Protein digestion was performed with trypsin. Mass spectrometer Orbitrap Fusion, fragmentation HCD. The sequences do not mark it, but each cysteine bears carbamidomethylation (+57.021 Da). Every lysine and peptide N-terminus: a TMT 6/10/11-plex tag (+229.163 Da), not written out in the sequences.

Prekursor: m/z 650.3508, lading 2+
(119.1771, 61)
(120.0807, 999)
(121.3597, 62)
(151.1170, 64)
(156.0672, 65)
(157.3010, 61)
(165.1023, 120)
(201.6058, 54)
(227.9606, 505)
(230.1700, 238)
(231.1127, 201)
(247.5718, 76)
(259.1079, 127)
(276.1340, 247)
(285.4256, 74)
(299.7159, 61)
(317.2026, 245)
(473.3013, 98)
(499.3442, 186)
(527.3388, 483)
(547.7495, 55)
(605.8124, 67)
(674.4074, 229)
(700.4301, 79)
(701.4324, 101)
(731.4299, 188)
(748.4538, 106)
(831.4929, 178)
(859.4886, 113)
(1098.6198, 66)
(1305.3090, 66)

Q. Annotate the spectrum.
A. {"317.2026": "b1+ +S", "527.3388": "b3+ +PL", "674.4074": "b4+ +F", "731.4299": "b5+ +G", "859.4886": "b6+ +Q", "276.1340": "y2-H2O+", "499.3442": "a3+", "831.4929": "a6+", "120.0807": "imm F", "230.1700": "intact tag"}

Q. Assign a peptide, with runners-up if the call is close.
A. SPLFGQFQF 98%

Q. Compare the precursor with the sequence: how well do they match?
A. Calculation gives m/z 650.3504, hence an error of +0.6 ppm.

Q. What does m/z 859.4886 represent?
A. For m/z 859.4886, the assignment is b6+: the first 6 residues (SPLFGQ), charge 1+.